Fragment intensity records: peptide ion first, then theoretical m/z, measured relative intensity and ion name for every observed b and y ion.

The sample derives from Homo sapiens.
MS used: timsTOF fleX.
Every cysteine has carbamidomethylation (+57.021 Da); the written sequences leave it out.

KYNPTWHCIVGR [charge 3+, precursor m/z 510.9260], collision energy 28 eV
(600.785,100%)[b9 2+] (1125.562,74%)[y9] (790.388,53%)[b6] (650.319,49%)[b10 2+] (927.462,44%)[y7] (927.447,37%)[b7]
(1028.509,34%)[y8]

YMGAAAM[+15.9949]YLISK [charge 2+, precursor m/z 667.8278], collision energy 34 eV
(983.523,100%)[y9] (1040.545,72%)[y10] (988.427,52%)[b9] (770.412,32%)[y6] (912.486,20%)[y8]

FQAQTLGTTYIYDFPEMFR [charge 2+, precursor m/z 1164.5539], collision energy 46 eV
(1111.542,100%)[b10] (1104.482,84%)[y8] (941.419,68%)[y7] (948.479,63%)[b9] (847.431,16%)[b8]

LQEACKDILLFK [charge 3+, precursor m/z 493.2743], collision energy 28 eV
(1071.550,100%)[b9] (602.260,86%)[b5] (748.460,54%)[y6] (730.355,49%)[b6] (1036.586,32%)[y8] (1107.623,32%)[y9]
(958.466,30%)[b8] (876.555,28%)[y7] (845.382,14%)[b7]

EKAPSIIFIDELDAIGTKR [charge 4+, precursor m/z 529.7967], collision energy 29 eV
(886.503,100%)[b8] (873.515,68%)[y8] (1002.558,48%)[y9] (1117.585,32%)[y10] (760.431,23%)[y7]

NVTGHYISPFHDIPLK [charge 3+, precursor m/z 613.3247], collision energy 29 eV
(869.488,100%)[y7] (966.541,88%)[y8] (872.426,84%)[b8] (1053.573,82%)[y9] (812.928,22%)[y14 2+]

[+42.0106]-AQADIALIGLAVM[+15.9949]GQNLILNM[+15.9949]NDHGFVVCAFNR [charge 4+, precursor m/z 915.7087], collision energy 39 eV
(961.954,100%)[y16 2+] (791.848,95%)[y13 2+] (725.383,74%)[b7] (865.435,70%)[y7] (838.467,68%)[b8] (718.330,58%)[y12 2+]
(1069.525,57%)[y9] (1075.517,55%)[y18 2+] (848.870,43%)[y14 2+] (1018.496,37%)[y17 2+] (1012.503,35%)[y8] (895.488,31%)[b9]
(1241.575,30%)[y21 2+] (1008.572,27%)[b10] (1206.584,27%)[y10] (905.412,15%)[y15 2+]

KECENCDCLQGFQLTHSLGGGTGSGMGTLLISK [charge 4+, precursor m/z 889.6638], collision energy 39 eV
(919.528,100%)[y9] (1008.033,84%)[y21 2+] (1139.488,78%)[b19 2+] (669.250,73%)[b10 2+] (944.004,73%)[y20 2+] (835.324,61%)[b13 2+]
(1081.567,60%)[y22 2+] (1006.560,58%)[y10] (1278.672,57%)[y14] (821.292,55%)[b6] (1110.078,54%)[y23 2+] (1054.435,52%)[b17 2+]
(1096.349,49%)[b8] (1010.919,43%)[b16 2+] (1110.977,33%)[b18 2+] (1063.582,31%)[y11] (936.319,30%)[b7] (611.329,24%)[y13 2+]
(862.507,14%)[y8]

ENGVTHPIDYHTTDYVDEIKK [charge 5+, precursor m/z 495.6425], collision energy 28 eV
(918.954,100%)[y15 2+] (632.291,49%)[b11 2+] (563.762,47%)[b10 2+] (756.372,40%)[y12 2+] (870.428,40%)[y14 2+] (1009.520,16%)[y8]
(894.493,8%)[y7]

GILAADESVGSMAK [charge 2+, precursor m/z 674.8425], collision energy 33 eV
(994.451,100%)[y10] (923.414,77%)[y9] (1065.488,32%)[y11] (1178.572,26%)[y12] (913.463,18%)[b10]